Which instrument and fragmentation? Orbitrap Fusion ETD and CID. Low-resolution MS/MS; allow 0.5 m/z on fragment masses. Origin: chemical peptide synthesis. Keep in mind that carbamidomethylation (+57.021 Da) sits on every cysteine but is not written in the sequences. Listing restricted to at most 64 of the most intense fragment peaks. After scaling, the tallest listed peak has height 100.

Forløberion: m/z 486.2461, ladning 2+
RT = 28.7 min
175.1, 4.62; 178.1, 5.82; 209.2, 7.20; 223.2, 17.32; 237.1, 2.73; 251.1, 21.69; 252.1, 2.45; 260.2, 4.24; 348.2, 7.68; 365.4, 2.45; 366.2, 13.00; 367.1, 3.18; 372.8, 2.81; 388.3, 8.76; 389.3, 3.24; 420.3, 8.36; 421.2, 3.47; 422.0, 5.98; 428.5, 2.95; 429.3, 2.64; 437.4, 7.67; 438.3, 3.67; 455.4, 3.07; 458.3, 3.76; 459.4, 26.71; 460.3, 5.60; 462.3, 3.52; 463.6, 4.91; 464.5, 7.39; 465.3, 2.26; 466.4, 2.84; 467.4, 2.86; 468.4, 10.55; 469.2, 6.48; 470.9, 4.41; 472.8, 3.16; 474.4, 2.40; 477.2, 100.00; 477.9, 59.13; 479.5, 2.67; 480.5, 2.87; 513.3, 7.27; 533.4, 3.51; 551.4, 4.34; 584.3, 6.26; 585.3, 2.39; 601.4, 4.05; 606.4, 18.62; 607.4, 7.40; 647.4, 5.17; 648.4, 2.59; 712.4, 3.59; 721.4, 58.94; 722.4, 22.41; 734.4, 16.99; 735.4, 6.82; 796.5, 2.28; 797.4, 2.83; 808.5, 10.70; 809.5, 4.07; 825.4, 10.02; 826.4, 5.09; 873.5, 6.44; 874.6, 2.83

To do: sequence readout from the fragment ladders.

Neutral mass 970.478 Da (precursor m/z 486.2461, 2+).

y ladder (C-terminus first), start = water + proton (19.018):
y2 260.2: +241.2 = a gap, perhaps K/Q + L/I
y3 388.3: +128.1 = K/Q
y4 459.4: +71.1 = A
y5 606.4: +147.0 = F
y6 721.4: +115.0 = D
y7 808.5: +87.1 = S
Last y ion to whole peptide (MH+): 163.0 = Y

b ions, from the N-terminus, starting at a proton (1.007):
b2 251.1: +250.1 = a gap, perhaps H + L/I, or S + Y
b3 366.2: +115.1 = D
b4 513.3: +147.1 = F
b5 584.3: +71.0 = A
b6 712.4: +128.1 = K/Q
b7 825.4: +113.0 = L/I
Remainder from the last b ion to MH+ minus water: 128.1 = K/Q

So the match is YSDFAKLQ, and its mass works out to 970.476 Da. These steps cannot tell L from I or K from Q.

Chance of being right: 99%
Ion assignments: {"477.2": "precursor-H2O++", "721.4": "y6", "459.4": "y4", "722.4": "y6 isotope", "251.1": "b2", "606.4": "y5", "223.2": "a2", "366.2": "b3", "808.5": "y7", "825.4": "b7", "388.3": "y3", "348.2": "b3-H2O", "607.4": "y5 isotope", "513.3": "b4", "584.3": "b5", "460.3": "y4 isotope", "826.4": "b7 isotope", "260.2": "y2", "809.5": "y7 isotope", "712.4": "b6", "389.3": "y3 isotope", "367.1": "b3 isotope", "585.3": "b5 isotope"}